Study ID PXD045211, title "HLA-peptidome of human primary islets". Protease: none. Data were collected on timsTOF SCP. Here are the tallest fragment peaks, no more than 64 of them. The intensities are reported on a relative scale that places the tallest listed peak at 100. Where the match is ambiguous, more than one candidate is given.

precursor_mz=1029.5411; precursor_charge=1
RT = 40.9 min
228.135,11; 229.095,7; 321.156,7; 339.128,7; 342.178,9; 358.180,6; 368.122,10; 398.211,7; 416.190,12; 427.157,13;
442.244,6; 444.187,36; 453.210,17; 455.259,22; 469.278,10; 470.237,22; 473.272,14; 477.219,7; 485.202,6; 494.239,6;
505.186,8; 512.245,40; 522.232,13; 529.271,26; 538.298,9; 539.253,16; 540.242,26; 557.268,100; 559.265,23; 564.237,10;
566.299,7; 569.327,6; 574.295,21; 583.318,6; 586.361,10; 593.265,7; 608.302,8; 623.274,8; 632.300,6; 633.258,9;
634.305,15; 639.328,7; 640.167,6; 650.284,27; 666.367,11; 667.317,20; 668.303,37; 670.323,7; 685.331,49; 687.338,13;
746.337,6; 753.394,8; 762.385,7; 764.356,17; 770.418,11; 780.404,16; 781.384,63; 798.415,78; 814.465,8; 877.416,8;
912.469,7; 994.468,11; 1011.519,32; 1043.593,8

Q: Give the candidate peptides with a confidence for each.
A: SQNNLQINV
Probability correct: 99%

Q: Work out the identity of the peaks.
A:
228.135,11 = int(NL); 229.095,7 = int(NN); 321.156,7 = unassigned; 339.128,7 = unassigned; 342.178,9 = int(NNL); 358.180,6 = unassigned; 368.122,10 = unassigned; 398.211,7 = unassigned; 416.190,12 = a_4; 427.157,13 = b_4-NH3;
442.244,6 = unassigned; 444.187,36 = b_4; 453.210,17 = unassigned; 455.259,22 = y_4-H2O; 469.278,10 = int(NLQI); 470.237,22 = int(QNNL); 473.272,14 = y_4; 477.219,7 = unassigned; 485.202,6 = unassigned; 494.239,6 = unassigned;
505.186,8 = unassigned; 512.245,40 = unassigned; 522.232,13 = unassigned; 529.271,26 = a_5; 538.298,9 = unassigned; 539.253,16 = b_5-H2O; 540.242,26 = b_5-NH3; 557.268,100 = b_5; 559.265,23 = unassigned; 564.237,10 = unassigned;
566.299,7 = unassigned; 569.327,6 = y_5-NH3; 574.295,21 = unassigned; 583.318,6 = unassigned; 586.361,10 = y_5; 593.265,7 = unassigned; 608.302,8 = unassigned; 623.274,8 = unassigned; 632.300,6 = unassigned; 633.258,9 = unassigned;
634.305,15 = unassigned; 639.328,7 = unassigned; 640.167,6 = unassigned; 650.284,27 = unassigned; 666.367,11 = unassigned; 667.317,20 = b_6-H2O; 668.303,37 = b_6-NH3; 670.323,7 = unassigned; 685.331,49 = b_6; 687.338,13 = unassigned;
746.337,6 = unassigned; 753.394,8 = unassigned; 762.385,7 = unassigned; 764.356,17 = unassigned; 770.418,11 = a_7; 780.404,16 = b_7-H2O; 781.384,63 = b_7-NH3; 798.415,78 = b_7; 814.465,8 = y_7; 877.416,8 = unassigned;
912.469,7 = b_8; 994.468,11 = unassigned; 1011.519,32 = p-H2O; 1043.593,8 = unassigned